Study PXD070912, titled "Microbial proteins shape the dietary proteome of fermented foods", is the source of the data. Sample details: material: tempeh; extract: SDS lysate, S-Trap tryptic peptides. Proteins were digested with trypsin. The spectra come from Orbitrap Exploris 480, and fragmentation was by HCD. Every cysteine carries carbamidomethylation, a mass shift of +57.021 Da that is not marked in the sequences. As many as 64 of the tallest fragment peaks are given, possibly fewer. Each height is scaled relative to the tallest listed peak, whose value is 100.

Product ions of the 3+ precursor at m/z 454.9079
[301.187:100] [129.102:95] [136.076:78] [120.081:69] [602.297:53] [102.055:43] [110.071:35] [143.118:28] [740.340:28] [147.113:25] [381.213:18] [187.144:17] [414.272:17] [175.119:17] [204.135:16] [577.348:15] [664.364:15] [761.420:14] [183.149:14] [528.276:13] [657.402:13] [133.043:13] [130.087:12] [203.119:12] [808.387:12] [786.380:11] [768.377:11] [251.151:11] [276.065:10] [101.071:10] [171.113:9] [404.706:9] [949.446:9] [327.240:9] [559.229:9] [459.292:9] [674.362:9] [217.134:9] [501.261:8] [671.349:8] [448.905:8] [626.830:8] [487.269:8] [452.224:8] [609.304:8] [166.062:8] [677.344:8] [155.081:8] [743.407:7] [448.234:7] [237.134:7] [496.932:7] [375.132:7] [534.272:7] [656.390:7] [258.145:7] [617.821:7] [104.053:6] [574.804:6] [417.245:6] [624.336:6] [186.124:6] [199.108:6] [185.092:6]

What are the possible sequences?
* KVVCDPSYLPGK | 0.99

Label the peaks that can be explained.
  129.102 y_1-18
  130.087 y_1-17
  133.043 Imm-C(cam)
  136.076 Imm-Y
  147.113 y_1
  186.124 y_2-18
  204.135 y_2
  301.187 y_3
  327.240 b_3
  375.132 int(VCD)
  381.213 y_7^2+
  414.272 y_4
  448.905 precursor-18^3+
  487.269 b_4
  602.297 b_5
  609.304 y_11-17^2+
  664.364 y_6
  743.407 y_7-18
  761.420 y_7
  768.377 b_7-18
  786.380 b_7
  949.446 b_8

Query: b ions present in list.
b3, b4, b5, b7 and b8.

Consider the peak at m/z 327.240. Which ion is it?
m/z: 327.240 | Ion: b_3 | Description: the first 3 residues (KVV), charge 1+

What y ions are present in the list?
y1, y2, y3, y4, y6 and y7.